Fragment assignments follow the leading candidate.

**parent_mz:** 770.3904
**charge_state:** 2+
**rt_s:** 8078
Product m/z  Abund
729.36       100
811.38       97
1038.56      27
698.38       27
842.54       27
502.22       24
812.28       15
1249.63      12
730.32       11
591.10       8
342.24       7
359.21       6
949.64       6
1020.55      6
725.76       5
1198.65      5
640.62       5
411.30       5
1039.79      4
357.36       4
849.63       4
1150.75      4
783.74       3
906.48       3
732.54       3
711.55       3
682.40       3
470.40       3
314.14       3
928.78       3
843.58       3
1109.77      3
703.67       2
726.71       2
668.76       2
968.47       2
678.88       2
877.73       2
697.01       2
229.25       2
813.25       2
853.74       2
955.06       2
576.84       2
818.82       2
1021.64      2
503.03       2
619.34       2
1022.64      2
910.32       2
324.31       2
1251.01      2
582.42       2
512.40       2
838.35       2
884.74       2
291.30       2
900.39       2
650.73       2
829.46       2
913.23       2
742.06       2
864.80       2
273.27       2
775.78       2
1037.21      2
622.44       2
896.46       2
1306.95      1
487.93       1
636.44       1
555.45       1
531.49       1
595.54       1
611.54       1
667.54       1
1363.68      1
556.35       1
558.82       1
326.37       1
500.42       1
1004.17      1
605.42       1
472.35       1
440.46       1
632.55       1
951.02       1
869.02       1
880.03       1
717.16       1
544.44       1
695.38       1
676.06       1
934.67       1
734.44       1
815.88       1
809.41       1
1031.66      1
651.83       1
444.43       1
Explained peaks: y8 = 729.36 | y9 +L = 842.54 | y11 +PV = 1038.56 | y12 +C(+57.02) = 1198.65 | b2 +(+42.01)-DA = 229.25 | b3 +L = 342.24 | b4 +C(+57.02) = 502.22 | b6 +PV = 698.38 | b7 +L = 811.38 | b10 +PEL = 1150.75 | b11 +V = 1249.63 | y11-18 = 1020.55 | a3 = 314.14 | b4 iso1 = 503.03 | y8 iso1 = 730.32 | b7 iso1 = 812.28 | y9 iso1 = 843.58 | y11-18 iso1 = 1021.64
Shortlist:
#1 (+42.01)-DALC(+57.02)PVLPELVGGSA (confidence 0.90)
Theoretical neutral mass: 1538.7650 Da
Precursor error: +0.8 ppm
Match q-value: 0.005
From protein: Probable transketolase (SPBC2G5.05, Q9URM2)
Protein positions: 371-385
Taxon: Schizosaccharomyces pombe
Order not fixed by the main ion series: D1-A2, P5-V6, P8-L10, G12-A15

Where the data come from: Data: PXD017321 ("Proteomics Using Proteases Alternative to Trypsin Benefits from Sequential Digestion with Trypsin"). The sample material stems from Schizosaccharomyces pombe OY26. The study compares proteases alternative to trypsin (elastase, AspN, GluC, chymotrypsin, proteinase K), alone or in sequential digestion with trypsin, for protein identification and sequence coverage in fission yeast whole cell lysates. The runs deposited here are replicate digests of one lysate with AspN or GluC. Sample details: strain: oy26; material: whole cell lysate; extract: in-gel digest with AspN. The proteins were cleaved with Asp-N. Fragment spectra were generated by CID and measured on LTQ Orbitrap Elite. Fragments were measured at unit resolution, so match them within 0.5 m/z.